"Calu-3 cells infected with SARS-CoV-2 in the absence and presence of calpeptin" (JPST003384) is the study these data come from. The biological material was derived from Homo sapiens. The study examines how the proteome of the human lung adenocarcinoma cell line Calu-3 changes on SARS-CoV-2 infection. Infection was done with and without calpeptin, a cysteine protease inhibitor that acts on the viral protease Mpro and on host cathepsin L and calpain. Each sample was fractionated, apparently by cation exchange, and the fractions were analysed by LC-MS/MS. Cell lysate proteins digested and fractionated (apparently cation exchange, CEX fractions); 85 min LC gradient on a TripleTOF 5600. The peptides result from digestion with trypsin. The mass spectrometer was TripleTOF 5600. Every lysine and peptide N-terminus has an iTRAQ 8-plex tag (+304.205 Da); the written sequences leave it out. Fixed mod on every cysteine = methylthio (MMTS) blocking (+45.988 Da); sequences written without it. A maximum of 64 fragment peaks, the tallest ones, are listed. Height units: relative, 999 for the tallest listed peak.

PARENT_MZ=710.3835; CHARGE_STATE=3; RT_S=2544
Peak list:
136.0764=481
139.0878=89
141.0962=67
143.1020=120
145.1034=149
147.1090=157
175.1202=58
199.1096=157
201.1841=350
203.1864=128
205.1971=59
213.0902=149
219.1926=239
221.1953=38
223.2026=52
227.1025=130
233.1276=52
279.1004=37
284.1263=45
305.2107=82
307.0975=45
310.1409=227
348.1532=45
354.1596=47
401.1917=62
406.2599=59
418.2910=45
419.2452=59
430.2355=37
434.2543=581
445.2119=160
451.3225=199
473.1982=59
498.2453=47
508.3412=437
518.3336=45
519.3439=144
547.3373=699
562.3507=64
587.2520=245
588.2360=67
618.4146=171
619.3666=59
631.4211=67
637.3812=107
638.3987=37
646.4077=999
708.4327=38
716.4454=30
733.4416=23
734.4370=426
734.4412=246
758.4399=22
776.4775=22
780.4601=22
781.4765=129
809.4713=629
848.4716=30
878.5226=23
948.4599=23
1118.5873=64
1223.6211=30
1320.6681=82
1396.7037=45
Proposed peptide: ELVYPPDYNPEGK, confident
Theoretical neutral mass: 2128.1302 Da
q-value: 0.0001
Order not fixed by the main ion series: P6-D7
Peak annotations: imm(Y) = 136.0764; internal-PE-28 = 199.1096; internal-PE = 227.1025; internal-PEG = 284.1263; whole tag = 305.2107; internal-PPD = 310.1409; a(1) = 406.2599; b(1) = 434.2543; y(1) = 451.3225; y(2) = 508.3412; a(2) = 519.3439; b(2) = 547.3373; a(3) = 618.4146; y(3)-18 = 619.3666; y(3) = 637.3812; b(3) = 646.4077; y(4) = 734.4370; a(4) = 781.4765; b(4) = 809.4713; y(5) = 848.4716; b(7) = 1118.5873; y(8) = 1223.6211; y(9) = 1320.6681